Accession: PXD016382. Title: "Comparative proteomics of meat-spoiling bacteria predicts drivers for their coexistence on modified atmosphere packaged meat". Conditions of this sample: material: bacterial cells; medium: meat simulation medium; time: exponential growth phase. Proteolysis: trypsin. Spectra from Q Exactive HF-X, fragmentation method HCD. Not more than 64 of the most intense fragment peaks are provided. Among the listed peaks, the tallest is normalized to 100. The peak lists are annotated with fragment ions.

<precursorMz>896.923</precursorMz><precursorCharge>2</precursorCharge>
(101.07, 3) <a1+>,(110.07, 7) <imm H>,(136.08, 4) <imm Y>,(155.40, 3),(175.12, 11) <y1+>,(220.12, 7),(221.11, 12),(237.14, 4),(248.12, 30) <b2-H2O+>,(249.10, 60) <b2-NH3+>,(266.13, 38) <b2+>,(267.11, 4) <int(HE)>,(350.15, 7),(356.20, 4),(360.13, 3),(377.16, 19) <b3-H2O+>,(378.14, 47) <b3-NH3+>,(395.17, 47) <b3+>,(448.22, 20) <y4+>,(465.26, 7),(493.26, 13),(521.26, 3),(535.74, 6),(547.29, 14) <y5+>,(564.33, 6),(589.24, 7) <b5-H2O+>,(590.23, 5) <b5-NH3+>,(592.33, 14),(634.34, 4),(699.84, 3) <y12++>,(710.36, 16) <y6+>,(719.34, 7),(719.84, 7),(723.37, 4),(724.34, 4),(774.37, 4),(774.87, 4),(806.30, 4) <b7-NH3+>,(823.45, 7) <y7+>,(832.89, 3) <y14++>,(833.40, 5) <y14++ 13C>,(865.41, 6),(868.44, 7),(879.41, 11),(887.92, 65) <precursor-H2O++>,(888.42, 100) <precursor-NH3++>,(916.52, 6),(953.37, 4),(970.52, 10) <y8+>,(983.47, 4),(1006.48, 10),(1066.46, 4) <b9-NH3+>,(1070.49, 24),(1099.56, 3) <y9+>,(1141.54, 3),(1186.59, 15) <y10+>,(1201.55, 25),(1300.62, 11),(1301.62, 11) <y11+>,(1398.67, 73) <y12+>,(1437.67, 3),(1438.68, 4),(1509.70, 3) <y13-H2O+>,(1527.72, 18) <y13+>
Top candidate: QHEPDSEFLYVGSER (prob. 99%)
Modified residues: none
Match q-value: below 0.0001